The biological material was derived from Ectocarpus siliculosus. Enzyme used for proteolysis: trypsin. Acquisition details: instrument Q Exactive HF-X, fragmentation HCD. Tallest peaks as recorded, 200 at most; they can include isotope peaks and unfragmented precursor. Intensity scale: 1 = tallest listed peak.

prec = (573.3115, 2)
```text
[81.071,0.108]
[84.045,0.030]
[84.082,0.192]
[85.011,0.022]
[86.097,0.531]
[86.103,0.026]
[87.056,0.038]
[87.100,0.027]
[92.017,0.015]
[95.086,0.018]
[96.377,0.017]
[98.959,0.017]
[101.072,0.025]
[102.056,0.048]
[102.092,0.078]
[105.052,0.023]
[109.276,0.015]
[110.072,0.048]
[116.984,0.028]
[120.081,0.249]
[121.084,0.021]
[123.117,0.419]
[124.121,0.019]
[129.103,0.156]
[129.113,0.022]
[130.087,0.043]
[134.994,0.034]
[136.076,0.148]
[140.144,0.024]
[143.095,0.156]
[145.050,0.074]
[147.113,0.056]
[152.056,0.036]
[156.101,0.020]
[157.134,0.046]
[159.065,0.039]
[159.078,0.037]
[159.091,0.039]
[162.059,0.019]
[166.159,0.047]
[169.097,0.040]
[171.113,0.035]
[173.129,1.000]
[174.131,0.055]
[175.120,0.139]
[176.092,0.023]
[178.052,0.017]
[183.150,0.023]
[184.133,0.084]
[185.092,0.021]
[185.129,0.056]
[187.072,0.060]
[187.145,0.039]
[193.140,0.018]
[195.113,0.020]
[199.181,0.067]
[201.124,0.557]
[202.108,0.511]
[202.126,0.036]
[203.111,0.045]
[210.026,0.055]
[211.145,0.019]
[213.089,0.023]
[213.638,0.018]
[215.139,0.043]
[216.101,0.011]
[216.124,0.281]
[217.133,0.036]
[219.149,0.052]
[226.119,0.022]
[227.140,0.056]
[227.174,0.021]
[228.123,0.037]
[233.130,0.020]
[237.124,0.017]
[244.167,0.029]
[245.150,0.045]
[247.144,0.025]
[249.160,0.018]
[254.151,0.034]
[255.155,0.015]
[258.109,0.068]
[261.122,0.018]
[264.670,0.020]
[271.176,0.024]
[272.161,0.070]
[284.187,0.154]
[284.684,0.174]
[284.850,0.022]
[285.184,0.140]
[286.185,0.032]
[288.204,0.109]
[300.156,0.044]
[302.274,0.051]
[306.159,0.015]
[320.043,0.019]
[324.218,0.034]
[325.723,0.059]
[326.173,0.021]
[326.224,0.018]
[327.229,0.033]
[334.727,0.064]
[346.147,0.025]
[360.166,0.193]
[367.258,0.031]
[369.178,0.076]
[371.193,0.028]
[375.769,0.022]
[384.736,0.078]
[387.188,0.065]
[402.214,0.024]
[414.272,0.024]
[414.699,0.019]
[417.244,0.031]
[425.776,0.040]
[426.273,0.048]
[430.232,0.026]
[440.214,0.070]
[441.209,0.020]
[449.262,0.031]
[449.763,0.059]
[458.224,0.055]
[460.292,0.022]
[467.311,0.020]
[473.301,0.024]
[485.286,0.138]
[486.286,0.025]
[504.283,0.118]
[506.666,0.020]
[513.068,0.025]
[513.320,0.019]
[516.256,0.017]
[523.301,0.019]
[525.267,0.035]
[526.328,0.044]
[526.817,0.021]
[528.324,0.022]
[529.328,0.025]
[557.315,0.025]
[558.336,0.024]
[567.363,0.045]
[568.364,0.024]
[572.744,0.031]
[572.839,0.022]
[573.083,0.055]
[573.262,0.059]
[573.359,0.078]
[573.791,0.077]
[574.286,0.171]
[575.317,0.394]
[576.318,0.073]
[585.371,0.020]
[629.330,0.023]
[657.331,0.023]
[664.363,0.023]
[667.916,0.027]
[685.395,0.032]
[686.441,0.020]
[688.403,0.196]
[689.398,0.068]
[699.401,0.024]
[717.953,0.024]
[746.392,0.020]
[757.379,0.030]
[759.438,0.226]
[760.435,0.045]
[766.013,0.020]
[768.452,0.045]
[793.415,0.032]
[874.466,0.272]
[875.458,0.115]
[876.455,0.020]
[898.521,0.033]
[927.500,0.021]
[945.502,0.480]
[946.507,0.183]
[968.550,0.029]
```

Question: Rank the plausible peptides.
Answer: SLADALASELR (99%)

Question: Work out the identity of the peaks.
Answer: imm. E-H2O (84.045); imm. L/I (86.097); imm. L/I+i (87.100); imm. E (102.056); imm. R (129.113); internal LA-CO (157.134); internal AS (159.078); a2 (173.129); a2+i (174.131); y1 (175.120); internal LA (185.129); internal AD (187.072); b2 (201.124); b2+i (202.126); a3 (244.167); b3-H2O (254.151); b3-H2O+i (255.155); internal ADA (258.109); y2-NH3 (271.176); b3 (272.161); y2 (288.204); internal LAD (300.156); b4-H2O (369.178); internal LADA (371.193); b4 (387.188); y3 (417.244); a5 (430.232); b5-H2O (440.214); b5 (458.224); y4 (504.283); y5 (575.317); y5+i (576.318); y6 (688.403); y7 (759.438); y7+i (760.435); y8 (874.466); y9-H2O (927.500); y9 (945.502); y9+i (946.507)

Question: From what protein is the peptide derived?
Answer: Aminopeptidase (Esi_0021_0133, D7FQZ3), residues 822 to 832.